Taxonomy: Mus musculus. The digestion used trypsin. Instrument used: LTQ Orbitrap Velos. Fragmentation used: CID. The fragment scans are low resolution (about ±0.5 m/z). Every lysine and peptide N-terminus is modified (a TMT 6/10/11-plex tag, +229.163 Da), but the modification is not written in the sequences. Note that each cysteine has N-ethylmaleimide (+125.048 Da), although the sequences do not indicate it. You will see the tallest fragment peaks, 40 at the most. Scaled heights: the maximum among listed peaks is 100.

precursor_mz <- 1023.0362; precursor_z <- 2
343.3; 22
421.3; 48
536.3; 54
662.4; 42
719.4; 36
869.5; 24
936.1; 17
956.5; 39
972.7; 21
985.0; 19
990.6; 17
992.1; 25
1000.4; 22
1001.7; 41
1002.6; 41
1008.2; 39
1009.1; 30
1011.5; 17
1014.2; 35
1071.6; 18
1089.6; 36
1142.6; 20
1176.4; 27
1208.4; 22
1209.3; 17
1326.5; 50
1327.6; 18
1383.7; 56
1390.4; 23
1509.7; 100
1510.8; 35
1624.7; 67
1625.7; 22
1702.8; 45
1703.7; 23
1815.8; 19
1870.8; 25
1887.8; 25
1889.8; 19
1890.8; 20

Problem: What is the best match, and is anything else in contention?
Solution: RLYGPSSVSFADDFVR
Certainty: 0.99

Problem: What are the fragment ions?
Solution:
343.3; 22 [none]
421.3; 48 [y3+]
536.3; 54 [y4+]
662.4; 42 [b3+]
719.4; 36 [b4+]
869.5; 24 [y7+]
936.1; 17 [b15++]
956.5; 39 [y8+]
972.7; 21 [b7-H2O+]
985.0; 19 [none]
990.6; 17 [b7+]
992.1; 25 [none]
1000.4; 22 [none]
1001.7; 41 [none]
1002.6; 41 [none]
1008.2; 39 [none]
1009.1; 30 [none]
1011.5; 17 [none]
1014.2; 35 [precursor-H2O++]
1071.6; 18 [b8-H2O+]
1089.6; 36 [b8+]
1142.6; 20 [y10+]
1176.4; 27 [b9+]
1208.4; 22 [none]
1209.3; 17 [none]
1326.5; 50 [y12+]
1327.6; 18 [y12+ isotope]
1383.7; 56 [y13+]
1390.4; 23 [none]
1509.7; 100 [b12+]
1510.8; 35 [b12+ isotope]
1624.7; 67 [b13+]
1625.7; 22 [b13+ isotope]
1702.8; 45 [none]
1703.7; 23 [none]
1815.8; 19 [none]
1870.8; 25 [b15+]
1887.8; 25 [none]
1889.8; 19 [none]
1890.8; 20 [none]

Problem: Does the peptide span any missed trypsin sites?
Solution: 1, namely after R1.